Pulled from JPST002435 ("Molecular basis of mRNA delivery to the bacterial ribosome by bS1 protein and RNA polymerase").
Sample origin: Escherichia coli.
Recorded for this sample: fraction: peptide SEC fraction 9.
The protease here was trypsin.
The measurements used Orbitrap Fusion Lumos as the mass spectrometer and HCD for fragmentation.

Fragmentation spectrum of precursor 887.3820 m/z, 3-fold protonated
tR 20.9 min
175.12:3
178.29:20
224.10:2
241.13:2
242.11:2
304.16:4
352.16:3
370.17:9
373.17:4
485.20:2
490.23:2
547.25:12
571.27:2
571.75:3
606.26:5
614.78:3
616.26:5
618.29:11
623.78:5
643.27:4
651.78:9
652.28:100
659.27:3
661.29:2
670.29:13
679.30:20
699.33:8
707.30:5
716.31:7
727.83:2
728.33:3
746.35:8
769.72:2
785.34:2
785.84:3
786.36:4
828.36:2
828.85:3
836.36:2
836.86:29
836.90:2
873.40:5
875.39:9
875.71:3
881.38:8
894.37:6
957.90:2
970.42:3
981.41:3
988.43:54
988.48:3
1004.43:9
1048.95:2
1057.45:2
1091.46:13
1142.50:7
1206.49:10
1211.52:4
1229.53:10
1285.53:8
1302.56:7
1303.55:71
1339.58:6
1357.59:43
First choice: KDEPTQSSDPGSQPN[Deamidated]SEEQAGGEER
Match confidence: 99%
Modifications: deamidation on N15
Calculated monoisotopic mass: 2659.1118 Da
Share of listed intensity explained: 88%
Bond coverage: 19 of 24
Order not shown by the fragments: K1-E3, P4-T5, P10-G11, G22-E23
Assigned peaks:
175.12:3 y1+
178.29:20 n/a
224.10:2 int PGS-H2O
241.13:2 n/a
242.11:2 int PGS
304.16:4 y2+
352.16:3 n/a
370.17:9 int PGSQ
373.17:4 b3+
485.20:2 n/a
490.23:2 y4+
547.25:12 y5+
571.27:2 b5+
571.75:3 b11++
606.26:5 b12-H2O++
614.78:3 n/a
616.26:5 int PTQSSD
618.29:11 y6+
623.78:5 n/a
643.27:4 y12-H2O++
651.78:9 n/a
652.28:100 y12++
659.27:3 n/a
661.29:2 n/a
670.29:13 b13-H2O++
679.30:20 b13++
699.33:8 b6+
707.30:5 y13-H2O++
716.31:7 y13++
727.83:2 b14++
728.33:3 y7-H2O+
746.35:8 y7+
769.72:2 n/a
785.34:2 b15++
785.84:3 b15++ isotope
786.36:4 b7+
828.36:2 n/a
828.85:3 b16++
836.36:2 n/a
836.86:29 y16++
836.90:2 n/a
873.40:5 b8+
875.39:9 y8+
875.71:3 n/a
881.38:8 precursor-H2O+++
894.37:6 y17++
957.90:2 b18++
970.42:3 b9-H2O+
981.41:3 y19++
988.43:54 b9+
988.48:3 n/a
1004.43:9 y9+
1048.95:2 n/a
1057.45:2 b20++
1091.46:13 y10+
1142.50:7 b11+
1206.49:10 y11+
1211.52:4 b12-H2O+
1229.53:10 b12+
1285.53:8 y12-H2O+
1302.56:7 n/a
1303.55:71 y12+
1339.58:6 b13-H2O+
1357.59:43 b13+